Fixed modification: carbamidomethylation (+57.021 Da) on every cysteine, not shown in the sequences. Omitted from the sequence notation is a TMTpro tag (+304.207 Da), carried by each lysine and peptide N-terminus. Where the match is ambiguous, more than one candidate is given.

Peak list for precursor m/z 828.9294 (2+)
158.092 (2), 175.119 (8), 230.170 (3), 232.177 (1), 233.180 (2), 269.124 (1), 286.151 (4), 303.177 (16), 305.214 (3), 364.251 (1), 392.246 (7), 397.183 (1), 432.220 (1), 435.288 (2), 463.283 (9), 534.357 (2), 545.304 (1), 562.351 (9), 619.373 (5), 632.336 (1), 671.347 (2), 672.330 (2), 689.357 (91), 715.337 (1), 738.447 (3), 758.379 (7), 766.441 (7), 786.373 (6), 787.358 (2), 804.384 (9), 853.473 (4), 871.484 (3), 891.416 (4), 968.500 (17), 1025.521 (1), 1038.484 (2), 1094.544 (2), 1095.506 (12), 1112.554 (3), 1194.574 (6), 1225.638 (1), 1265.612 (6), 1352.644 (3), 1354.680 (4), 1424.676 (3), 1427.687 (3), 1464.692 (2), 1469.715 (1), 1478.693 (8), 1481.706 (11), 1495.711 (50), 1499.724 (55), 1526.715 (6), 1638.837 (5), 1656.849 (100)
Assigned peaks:
| m/z | ion |
|---|---|
| 175.119 | y(1) |
| 303.177 | y(2) |
| 432.220 | y(3) |
| 545.304 | y(4) |
| 632.336 | y(5) |
| 689.357 | y(6) |
| 804.384 | y(7) |
| 891.416 | y(8) |
| 1038.484 | y(9) |
| 1095.506 | y(10) |
| 1194.574 | y(11) |
| 1265.612 | y(12) |
| 392.246 | b(1) |
| 463.283 | b(2) |
| 562.351 | b(3) |
| 619.373 | b(4) |
| 766.441 | b(5) |
| 853.473 | b(6) |
| 968.500 | b(7) |
| 1025.521 | b(8) |
| 1112.554 | b(9) |
| 1225.638 | b(10) |
| 1354.680 | b(11) |
| 158.092 | y(1)-NH3 |
| 286.151 | y(2)-NH3 |
| 671.347 | y(6)-H2O |
| 672.330 | y(6)-NH3 |
| 786.373 | y(7)-H2O |
| 787.358 | y(7)-NH3 |
| 1094.544 | b(9)-H2O |
| 364.251 | a(1) |
| 435.288 | a(2) |
| 534.357 | a(3) |
| 738.447 | a(5) |
| 1656.849 | precursor |
| 305.214 | cleaved tag |
Best candidate: SAVGFSN[Deamidated]GSLEQR (firm)
PTMs: deamidation on N7 | Calculated mass: 1655.8440 Da | Mass error: +0.2 ppm | Matched intensity: 68% | Backbone bonds with an ion: 12 of 12

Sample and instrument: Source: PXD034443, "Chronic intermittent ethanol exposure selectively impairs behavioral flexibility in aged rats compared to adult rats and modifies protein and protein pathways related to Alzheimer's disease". Material from Rattus norvegicus was analysed. Conditions of this sample: material: hippocampus; time: aged (70 weeks old at start); tmt mix: ethanol gavage and water gavage rats; fraction: 19. The sample was digested using trypsin. Analysis was carried out on Q Exactive HF.